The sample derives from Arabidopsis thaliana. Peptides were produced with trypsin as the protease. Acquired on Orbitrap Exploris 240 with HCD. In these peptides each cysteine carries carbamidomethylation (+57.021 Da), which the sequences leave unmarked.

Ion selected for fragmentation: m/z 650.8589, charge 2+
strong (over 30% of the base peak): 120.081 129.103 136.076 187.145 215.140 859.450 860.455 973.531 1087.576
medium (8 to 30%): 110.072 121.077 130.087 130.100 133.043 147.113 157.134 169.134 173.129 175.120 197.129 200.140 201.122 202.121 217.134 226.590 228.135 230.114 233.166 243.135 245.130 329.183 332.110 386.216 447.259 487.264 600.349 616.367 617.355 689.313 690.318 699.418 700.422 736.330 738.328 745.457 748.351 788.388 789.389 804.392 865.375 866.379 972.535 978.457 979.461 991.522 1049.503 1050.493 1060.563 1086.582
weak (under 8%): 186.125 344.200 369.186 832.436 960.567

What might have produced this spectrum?
TLNLCVLTPNR
Match confidence: 99%

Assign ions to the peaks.
133.043 → imm. C(cam)
175.120 → y1
187.145 → a2
197.129 → b2-H2O
215.140 → b2
329.183 → b3
369.186 → y3-NH3
386.216 → y3
487.264 → y4
600.349 → y5
699.418 → y6
859.450 → y7
972.535 → y8
1086.582 → y9
Probably mixed in: VPFISEDIALECEGKDK/3 at m/z 650.66, with y1 147.113, b3 344.200, y4 447.259, y6 736.330, b7 788.388, y7 865.375, y8 978.457, y9 1049.503